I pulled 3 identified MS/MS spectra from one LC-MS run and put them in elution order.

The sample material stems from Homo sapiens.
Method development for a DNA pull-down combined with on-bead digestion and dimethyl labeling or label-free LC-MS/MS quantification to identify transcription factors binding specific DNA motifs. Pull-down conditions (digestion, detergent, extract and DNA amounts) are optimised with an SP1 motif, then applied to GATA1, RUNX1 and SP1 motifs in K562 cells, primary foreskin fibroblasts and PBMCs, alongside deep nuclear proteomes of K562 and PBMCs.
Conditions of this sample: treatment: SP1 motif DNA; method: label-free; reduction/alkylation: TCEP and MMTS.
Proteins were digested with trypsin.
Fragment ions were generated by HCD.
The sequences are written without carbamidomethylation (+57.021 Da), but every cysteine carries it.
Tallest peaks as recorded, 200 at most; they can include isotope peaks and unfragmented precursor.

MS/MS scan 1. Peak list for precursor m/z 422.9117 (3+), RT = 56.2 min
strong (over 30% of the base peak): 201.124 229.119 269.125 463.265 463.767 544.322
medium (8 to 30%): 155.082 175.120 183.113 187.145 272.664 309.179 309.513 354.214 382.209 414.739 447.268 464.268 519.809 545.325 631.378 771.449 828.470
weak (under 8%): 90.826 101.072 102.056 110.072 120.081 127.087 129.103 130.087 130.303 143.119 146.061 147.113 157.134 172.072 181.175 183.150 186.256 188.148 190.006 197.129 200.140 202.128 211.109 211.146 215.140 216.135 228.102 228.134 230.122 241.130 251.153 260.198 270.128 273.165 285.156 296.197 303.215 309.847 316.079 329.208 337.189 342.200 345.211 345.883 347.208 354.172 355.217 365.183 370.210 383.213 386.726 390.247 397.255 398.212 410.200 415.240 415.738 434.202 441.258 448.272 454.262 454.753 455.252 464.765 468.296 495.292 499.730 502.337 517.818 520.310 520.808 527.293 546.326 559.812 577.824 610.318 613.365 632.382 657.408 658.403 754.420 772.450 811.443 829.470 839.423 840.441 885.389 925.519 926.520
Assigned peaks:
544.322: y5
463.265: y9^2
269.125: PGN internal
463.767: y9^2 M+1
229.119: b2
201.124: a2
545.325: y5 M+1
828.470: y8
382.209: LPGN internal
175.120: y1
155.082: PG internal
309.179: y9^3
519.809: y10^2
272.664: y5^2
771.449: y7
464.268: y9^2 M+2
447.268: y4
309.513: y9^3 M+1
414.739: y8^2
454.753: y9-NH3^2
520.310: y10^2 M+1
172.072: GN internal
829.470: y8 M+1
270.128: PGN internal M+1
925.519: y9
657.408: y6
527.293: y5-NH3
127.087: PG-CO internal
230.122: b2 M+1
183.150: LP-CO internal
811.443: y8-NH3
546.326: y5 M+2
415.240: y8^2 M+1
202.128: a2 M+1
926.520: y9 M+1
455.252: y9-NH3^2 M+1
200.140: NL-CO internal
772.450: y7 M+1
383.213: LPGN internal M+1
610.318: b6
370.210: PGSK internal
454.262: y9-H2O^2
216.135: SK internal
448.272: y4 M+1
211.146: LP internal
228.134: NL internal
329.208: y6^2
754.420: y7-NH3
520.808: y10^2 M+2
342.200: b3
309.847: y9^3 M+2
211.109: b2-H2O
464.765: y9^2 M+3
415.738: y8^2 M+2
285.156: GNL internal
390.247: y3
273.165: y5^2 M+1
303.215: y2
Top hit: LDLPGNLPGSKR
Est. probability: 99%
Molecular formula: C55H95N17O17
Species: Homo sapiens
Measured neutral mass: 1265.713 Da

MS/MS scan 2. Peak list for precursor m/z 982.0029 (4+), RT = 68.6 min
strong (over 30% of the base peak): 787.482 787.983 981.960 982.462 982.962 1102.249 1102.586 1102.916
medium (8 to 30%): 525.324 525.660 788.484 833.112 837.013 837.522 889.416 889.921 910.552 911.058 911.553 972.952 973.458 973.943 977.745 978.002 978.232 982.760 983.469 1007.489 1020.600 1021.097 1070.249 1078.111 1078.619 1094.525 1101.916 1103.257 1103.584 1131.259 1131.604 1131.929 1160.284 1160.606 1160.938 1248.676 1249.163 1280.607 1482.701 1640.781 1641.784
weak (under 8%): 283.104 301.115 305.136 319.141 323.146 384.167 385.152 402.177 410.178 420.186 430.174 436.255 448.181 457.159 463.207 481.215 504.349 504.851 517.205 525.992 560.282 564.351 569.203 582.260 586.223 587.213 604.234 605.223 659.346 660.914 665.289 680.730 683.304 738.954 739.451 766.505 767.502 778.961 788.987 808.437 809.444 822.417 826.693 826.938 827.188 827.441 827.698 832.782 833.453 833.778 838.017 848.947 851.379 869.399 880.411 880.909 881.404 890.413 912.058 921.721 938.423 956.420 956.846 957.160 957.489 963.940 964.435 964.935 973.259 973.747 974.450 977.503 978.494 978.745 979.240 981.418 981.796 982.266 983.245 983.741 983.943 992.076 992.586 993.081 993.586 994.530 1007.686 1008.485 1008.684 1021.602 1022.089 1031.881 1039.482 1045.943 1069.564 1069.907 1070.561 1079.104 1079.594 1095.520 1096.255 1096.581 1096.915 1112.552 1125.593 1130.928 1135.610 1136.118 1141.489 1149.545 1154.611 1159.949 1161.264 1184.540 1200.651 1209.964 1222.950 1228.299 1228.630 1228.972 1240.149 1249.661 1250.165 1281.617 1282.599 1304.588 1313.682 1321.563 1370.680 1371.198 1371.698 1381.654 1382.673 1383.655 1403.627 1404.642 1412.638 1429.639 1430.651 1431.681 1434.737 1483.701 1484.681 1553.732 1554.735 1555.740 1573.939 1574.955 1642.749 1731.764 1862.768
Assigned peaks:
1102.249: y28^3 M+1
787.482: y13^2
1102.586: y28^3 M+2
787.983: y13^2 M+1
1102.916: y28^3 M+3
1101.916: y28^3
788.484: y13^2 M+2
973.458: b26^3
911.058: y15^2 M+1
910.552: y15^2
1160.284: y30^3 M+1
978.002: prec-NH3^4 M+1
837.522: y14^2 M+1
837.013: y14^2
525.660: y13^3 M+1
977.745: prec-NH3^4
1078.111: y18^2
1020.600: y17^2
1021.097: y17^2 M+1
525.324: y13^3
833.112: y21^3 M+1
1078.619: y18^2 M+1
1131.259: y29^3 M+1
1248.676: y21^2
1070.249: y27^3 M+2
911.553: y15^2 M+2
1021.602: y17^2 M+2
832.782: y21^3
1069.907: y27^3 M+1
838.017: y14^2 M+2
1159.949: y30^3
504.349: y8^2
788.987: y13^2 M+3
430.174: b4-H2O
833.453: y21^3 M+2
1130.928: y29^3
992.076: y16^2
1069.564: y27^3
604.234: b6-H2O
992.586: y16^2 M+1
1136.118: y19^2 M+1
301.115: b3
1135.610: y19^2
1429.639: b13
1370.680: y23^2
766.505: y6
504.851: y8^2 M+1
283.104: b3-H2O
977.503: prec-H2O^4
436.255: PPQI internal
525.992: y13^3 M+2
778.961: y13-NH3^2
994.530: y25^3
1282.599: b12-H2O
1430.651: b13 M+1
993.081: y16^2 M+2
517.205: b5-H2O
420.186: a4
457.159: PEDD internal
912.058: y15^2 M+3
1007.686: y8
1008.684: y8 M+1
738.954: y12^2
1434.737: y24^2
564.351: PPQIK internal
993.586: y16^2 M+3
448.181: b4
1240.149: y21-NH3^2
767.502: y6 M+1
1574.955: y13 M+1
1412.638: b13-NH3
1573.939: y13
956.846: y24^3
680.730: y17^3
605.223: b6-NH3
319.141: NGF internal
1039.482: b10-H2O
Top hit: ENGFSSPPQIKDEPEDDGYFVPPKEDIKPLKRPR
Est. probability: 99%
Molecular formula: C176H270N46O56
Species: Homo sapiens
Measured neutral mass: 3923.982 Da

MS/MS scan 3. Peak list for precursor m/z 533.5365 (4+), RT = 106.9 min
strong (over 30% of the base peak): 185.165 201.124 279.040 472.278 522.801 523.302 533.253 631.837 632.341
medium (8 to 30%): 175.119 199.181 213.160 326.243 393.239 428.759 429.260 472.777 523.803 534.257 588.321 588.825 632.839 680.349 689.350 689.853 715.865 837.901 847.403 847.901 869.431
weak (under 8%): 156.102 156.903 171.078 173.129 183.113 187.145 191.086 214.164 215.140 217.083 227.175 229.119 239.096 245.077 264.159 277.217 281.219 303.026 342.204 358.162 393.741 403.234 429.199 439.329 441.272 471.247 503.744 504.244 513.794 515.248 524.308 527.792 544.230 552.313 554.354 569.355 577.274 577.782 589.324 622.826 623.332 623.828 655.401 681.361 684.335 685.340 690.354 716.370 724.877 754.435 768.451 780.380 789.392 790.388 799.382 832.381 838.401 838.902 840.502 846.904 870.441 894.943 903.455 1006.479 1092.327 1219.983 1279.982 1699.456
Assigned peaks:
522.801: y10^2
472.278: y9^2
523.302: y10^2 M+1
201.124: LD-CO internal
632.341: y12^2 M+1
185.165: a2
631.837: y12^2
588.321: y11^2
689.350: y13^2
213.160: b2
689.853: y13^2 M+1
588.825: y11^2 M+1
326.243: b3
472.777: y9^2 M+1
175.119: y1
428.759: y8^2
523.803: y10^2 M+2
199.181: IL-CO internal
837.901: y16-H2O^2
680.349: y13-H2O^2
632.839: y12^2 M+2
393.239: y7^2
715.865: y14-H2O^2
429.260: y8^2 M+1
229.119: LD internal
342.204: ILD internal
838.401: y16-H2O^2 M+1
780.380: y15-H2O^2
846.904: y16^2
569.355: y5-NH3
589.324: y11^2 M+2
690.354: y13^2 M+2
838.902: y16-H2O^2 M+2
716.370: y14-H2O^2 M+1
524.308: y10^2 M+3
245.077: DE internal
554.354: b5
622.826: y12-H2O^2
789.392: y15^2
623.332: y12-H2O^2 M+1
393.741: y7^2 M+1
623.828: y12-H2O^2 M+2
439.329: b4
768.451: y7-NH3
429.199: LDEA internal
214.164: b2 M+1
358.162: LDE internal
441.272: VILD internal
217.083: DE-CO internal
754.435: b7
513.794: y10-H2O^2
471.247: ILDE internal
227.175: IL internal
Top hit: IVILDEADSMTSAAQAALRR
Est. probability: 99%
Molecular formula: C89H155N27O31S
Species: Homo sapiens
Measured neutral mass: 2130.117 Da